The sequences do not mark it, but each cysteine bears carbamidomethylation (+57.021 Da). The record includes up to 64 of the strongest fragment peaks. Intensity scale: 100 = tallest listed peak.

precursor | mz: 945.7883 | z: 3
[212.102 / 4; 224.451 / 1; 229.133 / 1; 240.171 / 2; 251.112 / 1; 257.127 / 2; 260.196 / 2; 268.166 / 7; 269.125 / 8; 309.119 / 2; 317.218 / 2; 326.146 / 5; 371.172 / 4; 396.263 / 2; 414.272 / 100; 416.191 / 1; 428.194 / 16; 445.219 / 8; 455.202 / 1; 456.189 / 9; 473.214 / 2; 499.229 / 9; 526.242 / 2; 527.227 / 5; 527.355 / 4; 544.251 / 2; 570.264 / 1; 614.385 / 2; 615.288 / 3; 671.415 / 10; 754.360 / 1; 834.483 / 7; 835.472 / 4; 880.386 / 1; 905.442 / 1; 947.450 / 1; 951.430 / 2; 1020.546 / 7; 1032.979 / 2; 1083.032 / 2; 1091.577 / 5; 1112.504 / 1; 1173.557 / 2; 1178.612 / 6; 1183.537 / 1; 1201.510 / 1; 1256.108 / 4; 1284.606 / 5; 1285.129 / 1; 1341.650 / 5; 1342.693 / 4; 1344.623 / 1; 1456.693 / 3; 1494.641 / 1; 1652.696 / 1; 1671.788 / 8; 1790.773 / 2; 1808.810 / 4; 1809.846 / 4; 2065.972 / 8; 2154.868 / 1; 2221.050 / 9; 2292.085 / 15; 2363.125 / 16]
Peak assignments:
260.20 y2 +LK
317.22 y3 +G
414.27 y4 +P
527.36 y5 +I
614.39 y6 +S
671.42 y7 +G
834.48 y8 +Y
1020.55 y9 +W
1091.58 y10 +A
1178.61 y11 +S
1456.69 y13 +DY
1671.79 y15 +SQ
1032.98 y19^2+
2221.05 y21 +GV
2292.09 y22 +A
2363.13 y23 +A
269.13 b3 +GPN
326.15 b4 +G
473.21 b5 +F
544.25 b6 +A
615.29 b7 +A
396.26 y4-18
1173.56 y23-17^2+
251.11 b3-18
309.12 b4-17
455.20 b5-18
456.19 b5-17
526.24 b6-18
527.23 b6-17
754.36 b9-17
445.22 a5
212.10 int(PN)
268.17 int(IPG)
416.19 int(PNGF)
Best match: GPNGFAAGVGAQHSQDYSAWYGSIPGLK
Reliability: 0.99
PTMs: none
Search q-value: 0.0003

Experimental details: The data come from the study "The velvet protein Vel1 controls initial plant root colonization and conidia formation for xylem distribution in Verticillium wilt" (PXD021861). The sample originates from Verticillium dahliae JR2. Sample details: strain: JR2; material: mycelium; medium: potato dextrose medium; time: 72 h growth; extract: GFP-Trap affinity pull-down. The enzyme used for digestion was trypsin. Spectra were acquired on Q Exactive HF. Charge deconvolution was applied to those fragments whose charge was readable.